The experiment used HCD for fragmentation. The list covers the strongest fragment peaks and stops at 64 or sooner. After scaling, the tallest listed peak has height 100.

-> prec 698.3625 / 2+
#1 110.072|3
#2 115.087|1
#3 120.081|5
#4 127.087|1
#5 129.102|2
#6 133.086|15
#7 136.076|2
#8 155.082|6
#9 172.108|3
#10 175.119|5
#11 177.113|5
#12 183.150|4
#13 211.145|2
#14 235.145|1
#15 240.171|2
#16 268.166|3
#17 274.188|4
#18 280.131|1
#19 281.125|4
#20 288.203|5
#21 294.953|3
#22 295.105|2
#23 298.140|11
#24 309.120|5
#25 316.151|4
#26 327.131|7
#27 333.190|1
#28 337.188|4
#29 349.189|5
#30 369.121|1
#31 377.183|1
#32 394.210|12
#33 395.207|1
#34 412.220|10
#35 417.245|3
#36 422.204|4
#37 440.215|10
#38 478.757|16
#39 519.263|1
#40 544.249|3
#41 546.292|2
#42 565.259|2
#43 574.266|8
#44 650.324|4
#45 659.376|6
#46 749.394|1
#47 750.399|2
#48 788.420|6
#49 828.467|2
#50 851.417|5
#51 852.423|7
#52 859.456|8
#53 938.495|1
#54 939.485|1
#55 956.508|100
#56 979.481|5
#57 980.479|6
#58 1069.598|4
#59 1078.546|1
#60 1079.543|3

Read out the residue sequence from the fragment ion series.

The precursor ion (m/z 698.3625, charge 2+) has a neutral mass of 1394.710 Da.

The y series is read from the C-terminus and starts from water plus a proton (19.018):
y1 175.119: +156.101 = R
y2 288.203: +113.084 = L/I
y3 417.245: +129.042 = E
y4 546.292: +129.047 = E
y5 659.376: +113.084 = L/I
y6 788.420: +129.044 = E
y7 859.456: +71.036 = A
y8 956.508: +97.052 = P
y9 1069.598: +113.090 = L/I
The whole peptide (MH+) lies 326.12 above the last y ion, matching possibly Y + Y

Beginning at a proton (1.007), read the b ions from the N-terminus:
b 327.131: +326.124 = possibly Y + Y
b 440.215: +113.084 = L/I
b 979.481: +539.266 = an unresolved gap
From: last b ion; to: whole peptide (MH+ - H2O); difference: 398.23 = an unresolved gap

Combined: [326.124]LPAELEELR. These steps give only the mass of each gap. Mass does not tell L from I, so L stands for either.

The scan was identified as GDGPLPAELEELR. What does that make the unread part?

GDGP weighs 326.123, for the gap of 326.124.
Calculated mass 1394.704 Da; observed 1394.710 Da.

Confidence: very high
Annotated peaks: 127.087 -> int. GP-CO, 155.082 -> int. GP, 175.119 -> y1, 183.150 -> int. PL-CO, 211.145 -> int. PL, 268.166 -> int. GPL, 280.131 -> int. PAE-H2O, 288.203 -> y2, 298.140 -> int. PAE, 309.120 -> b4-H2O, 327.131 -> b4, 412.220 -> a5, 417.245 -> y3, 422.204 -> b5-H2O, 440.215 -> b5, 478.757 -> y8(2+), 519.263 -> b6-H2O, 546.292 -> y4, 659.376 -> y5, 788.420 -> y6, 859.456 -> y7, 938.495 -> y8-H2O, 939.485 -> y8-NH3, 956.508 -> y8, 979.481 -> b10, 980.479 -> b10 13C, 1069.598 -> y9